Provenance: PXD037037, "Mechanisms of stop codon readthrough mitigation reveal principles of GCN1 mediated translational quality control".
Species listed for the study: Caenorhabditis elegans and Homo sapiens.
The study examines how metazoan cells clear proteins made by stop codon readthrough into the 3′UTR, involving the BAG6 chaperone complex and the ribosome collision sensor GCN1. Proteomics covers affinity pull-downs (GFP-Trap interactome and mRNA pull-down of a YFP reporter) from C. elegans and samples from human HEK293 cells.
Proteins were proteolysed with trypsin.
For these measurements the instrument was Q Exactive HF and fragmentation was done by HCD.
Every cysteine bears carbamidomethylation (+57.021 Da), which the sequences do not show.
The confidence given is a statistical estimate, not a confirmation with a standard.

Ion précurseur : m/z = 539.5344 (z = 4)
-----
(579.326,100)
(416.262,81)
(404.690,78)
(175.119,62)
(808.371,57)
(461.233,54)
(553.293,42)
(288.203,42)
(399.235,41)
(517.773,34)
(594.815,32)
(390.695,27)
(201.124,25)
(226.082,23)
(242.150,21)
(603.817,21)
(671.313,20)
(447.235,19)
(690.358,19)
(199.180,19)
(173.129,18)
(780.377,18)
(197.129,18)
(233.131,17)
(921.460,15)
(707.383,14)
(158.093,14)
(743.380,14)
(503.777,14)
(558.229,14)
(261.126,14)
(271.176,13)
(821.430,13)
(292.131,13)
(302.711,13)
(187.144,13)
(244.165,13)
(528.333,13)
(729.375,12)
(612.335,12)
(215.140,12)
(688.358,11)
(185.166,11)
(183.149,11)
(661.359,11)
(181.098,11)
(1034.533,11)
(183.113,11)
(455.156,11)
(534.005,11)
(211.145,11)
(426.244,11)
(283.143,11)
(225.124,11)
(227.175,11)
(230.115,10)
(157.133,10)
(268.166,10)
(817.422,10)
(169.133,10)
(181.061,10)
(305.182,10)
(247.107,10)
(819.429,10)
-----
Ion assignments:
- 175.12: y1
- 288.20: y2
- 416.26: y3
- 579.33: y4
- 707.38: y5
- 821.43: y6
- 558.23: b5
- 671.31: b6
- 808.37: b7
- 404.69: b7(2+)
- 921.46: b8
- 461.23: b8(2+)
- 1034.53: b9
- 517.77: b9(2+)
- 553.29: b10(2+)
- 603.82: b11(2+)
- 158.09: y1-17
- 271.18: y2-17
- 399.24: y3-17
- 690.36: y5-17
- 594.82: b11-18(2+)
- 780.38: b14-17(2+)
- 199.18: int. IL-28
- 227.18: int. IL
- 230.12: int. TQ
- 242.15: int. QL
- 292.13: int. QY
Match: DGTHFLHILATQNQYQLR
Estimated confidence: confident, 99%
Modified residues: none
Theoretical neutral mass: 2154.0970 Da
Explained intensity: 64%
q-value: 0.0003
From protein: Annexin (nex-1, G5EEA8)
Protein positions: 188-205
Neutral mass: 2154.108 Da
Residues the ladder does not order: D1-F5